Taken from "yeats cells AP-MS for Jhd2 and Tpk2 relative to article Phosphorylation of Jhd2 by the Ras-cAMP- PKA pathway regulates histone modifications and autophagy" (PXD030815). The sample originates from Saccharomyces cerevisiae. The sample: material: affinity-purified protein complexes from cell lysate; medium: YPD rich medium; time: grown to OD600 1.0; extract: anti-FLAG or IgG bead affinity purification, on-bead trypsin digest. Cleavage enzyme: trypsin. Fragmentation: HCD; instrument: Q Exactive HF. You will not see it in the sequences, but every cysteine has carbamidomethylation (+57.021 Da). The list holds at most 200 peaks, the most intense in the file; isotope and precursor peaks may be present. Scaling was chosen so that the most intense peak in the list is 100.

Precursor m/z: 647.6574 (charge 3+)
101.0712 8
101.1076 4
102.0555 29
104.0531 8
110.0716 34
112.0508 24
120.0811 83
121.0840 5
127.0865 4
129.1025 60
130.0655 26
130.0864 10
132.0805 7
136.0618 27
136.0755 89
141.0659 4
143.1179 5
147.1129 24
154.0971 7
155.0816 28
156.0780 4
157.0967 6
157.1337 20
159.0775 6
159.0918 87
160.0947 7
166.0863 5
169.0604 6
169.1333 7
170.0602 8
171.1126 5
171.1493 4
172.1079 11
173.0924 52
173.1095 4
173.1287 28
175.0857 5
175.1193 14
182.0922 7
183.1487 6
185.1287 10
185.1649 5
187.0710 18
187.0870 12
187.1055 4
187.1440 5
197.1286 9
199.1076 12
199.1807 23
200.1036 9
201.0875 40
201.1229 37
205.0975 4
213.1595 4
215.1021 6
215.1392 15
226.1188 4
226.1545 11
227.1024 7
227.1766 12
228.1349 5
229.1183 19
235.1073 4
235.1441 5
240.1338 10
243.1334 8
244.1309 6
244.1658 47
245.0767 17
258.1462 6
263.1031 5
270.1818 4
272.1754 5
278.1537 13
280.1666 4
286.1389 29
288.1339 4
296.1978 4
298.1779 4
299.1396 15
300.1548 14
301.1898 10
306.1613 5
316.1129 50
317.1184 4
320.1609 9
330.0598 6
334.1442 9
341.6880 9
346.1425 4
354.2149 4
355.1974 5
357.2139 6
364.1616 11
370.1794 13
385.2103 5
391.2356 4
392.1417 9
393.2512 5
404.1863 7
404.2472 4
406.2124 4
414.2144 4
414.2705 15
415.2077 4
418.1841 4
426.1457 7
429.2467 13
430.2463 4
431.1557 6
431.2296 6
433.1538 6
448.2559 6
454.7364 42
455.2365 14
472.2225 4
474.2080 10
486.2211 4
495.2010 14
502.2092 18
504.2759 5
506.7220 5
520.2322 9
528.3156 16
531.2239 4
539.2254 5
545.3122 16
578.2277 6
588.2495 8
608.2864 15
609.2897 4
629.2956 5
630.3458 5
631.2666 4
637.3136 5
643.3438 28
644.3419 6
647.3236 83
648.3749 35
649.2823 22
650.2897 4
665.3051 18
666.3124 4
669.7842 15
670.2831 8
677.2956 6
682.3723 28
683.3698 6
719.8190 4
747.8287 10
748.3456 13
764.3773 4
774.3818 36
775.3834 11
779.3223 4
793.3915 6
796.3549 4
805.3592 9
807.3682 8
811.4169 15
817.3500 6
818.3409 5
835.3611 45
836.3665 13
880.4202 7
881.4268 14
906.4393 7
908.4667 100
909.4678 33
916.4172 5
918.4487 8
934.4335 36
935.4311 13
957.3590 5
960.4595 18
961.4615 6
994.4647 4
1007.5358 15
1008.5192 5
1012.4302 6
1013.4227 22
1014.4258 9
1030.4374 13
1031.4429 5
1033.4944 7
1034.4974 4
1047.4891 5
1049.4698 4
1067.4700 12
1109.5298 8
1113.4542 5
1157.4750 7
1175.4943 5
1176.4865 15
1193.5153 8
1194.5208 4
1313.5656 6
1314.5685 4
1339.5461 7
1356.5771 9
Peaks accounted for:
ion	m/z
y1	147.1129
y2	244.1658
y3	301.1898
y4	414.2705
y5	545.3122
y6	682.3723
y6 2+	341.6880
y7	811.4169
y7 2+	406.2124
y8	908.4667
y8 2+	454.7364
y9	1007.5358
y9 2+	504.2759
b2	258.1462
b5	649.2823
b6	835.3611
b6 2+	418.1841
b7	934.4335
b8	1033.4944
y1-H2O	129.1025
y1-NH3	130.0864
y2-H2O	226.1545
b2-H2O	240.1338
b5-H2O	631.2666
b6-H2O	817.3500
b6-NH3	818.3409
b7-H2O	916.4172
a1	101.1076
a6	807.3682
a7	906.4393
internal VVP	296.1978
internal PEH	364.1616
internal DEW	431.1557
internal PEHM	495.2010
internal FDEW	578.2277
internal PEHML	608.2864
internal PEHMLG	665.3051
imm. E	102.0555
imm. M	104.0531
imm. H	110.0716
imm. F	120.0811
imm. W	159.0918
imm. F M+1	121.0840
imm. W M+1	160.0947
y8 2+ M+1	455.2365
internal PEHML M+1	609.2897
b5 M+1	650.2897
internal PEHMLG M+1	666.3124
y6 M+1	683.3698
b6 M+1	836.3665
y8 M+1	909.4678
b7 M+1	935.4311
b8 M+1	1034.4974
Rank 1: KEFDEWVVPEHMLGPK (confidence 99%)
Molecular formula: C90H133N21O25S; Calculated monoisotopic mass: 1939.9502 Da; Cleavages seen: 12 of 15; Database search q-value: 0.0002; Source protein: Fumarate hydratase, mitochondrial (FUM1, P08417); Location: 473-488; Neutral mass: 1939.950 Da; Cleavage: one end was not made by the enzyme